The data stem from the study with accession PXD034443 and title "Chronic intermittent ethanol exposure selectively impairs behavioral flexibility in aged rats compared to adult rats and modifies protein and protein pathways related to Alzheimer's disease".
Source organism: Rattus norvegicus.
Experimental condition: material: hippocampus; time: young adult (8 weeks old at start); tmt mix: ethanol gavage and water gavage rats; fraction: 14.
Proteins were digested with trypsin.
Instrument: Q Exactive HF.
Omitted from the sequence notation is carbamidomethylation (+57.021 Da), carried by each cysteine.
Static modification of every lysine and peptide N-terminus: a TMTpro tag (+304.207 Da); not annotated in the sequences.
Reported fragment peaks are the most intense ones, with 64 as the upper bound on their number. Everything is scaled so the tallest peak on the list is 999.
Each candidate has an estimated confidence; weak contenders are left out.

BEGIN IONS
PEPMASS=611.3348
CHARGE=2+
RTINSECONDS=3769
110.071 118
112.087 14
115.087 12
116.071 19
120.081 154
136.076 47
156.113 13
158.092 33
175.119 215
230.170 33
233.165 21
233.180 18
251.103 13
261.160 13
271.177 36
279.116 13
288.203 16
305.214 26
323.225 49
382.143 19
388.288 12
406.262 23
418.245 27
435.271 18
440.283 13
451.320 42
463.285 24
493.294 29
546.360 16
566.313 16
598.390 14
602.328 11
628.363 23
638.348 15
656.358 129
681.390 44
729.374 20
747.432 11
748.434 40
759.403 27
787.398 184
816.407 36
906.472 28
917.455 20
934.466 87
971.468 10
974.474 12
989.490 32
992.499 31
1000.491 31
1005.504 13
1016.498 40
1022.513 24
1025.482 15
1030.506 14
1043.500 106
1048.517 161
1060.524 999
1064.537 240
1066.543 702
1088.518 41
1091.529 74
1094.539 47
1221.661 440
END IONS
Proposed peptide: TSYMFLR
Estimated probability: 0.99
Also possible: none close
PTMs: only the fixed ones; Chemical formula: C50[13C]7H89N11[15N]2O14S; Monoisotopic mass: 1220.6548 Da; Precursor error: +0.2 ppm; Bond coverage: 6 of 6; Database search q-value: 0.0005; Protein: Protein-serine/threonine kinase (Pdk3, A6IPZ9); Residues: 44-50; Taxon: Rattus norvegicus; Residues the ladder does not order: none
Ion assignments: {"y1": 175.119, "y2": 288.203, "y3": 435.271, "y4": 566.313, "y5": 729.374, "y6": 816.407, "b1": 406.262, "b2": 493.294, "b3": 656.358, "b4": 787.398, "b5": 934.466, "y1-NH3": 158.092, "y2-NH3": 271.177, "y3-NH3": 418.245, "b3-H2O": 638.348, "a3": 628.363, "a4": 759.403, "a5": 906.472, "precursor-H2O^2": 602.328, "precursor": 1221.661, "int SYM": 382.143, "immonium R-NH3": 112.087, "immonium F": 120.081, "immonium Y": 136.076, "intact tag": 305.214}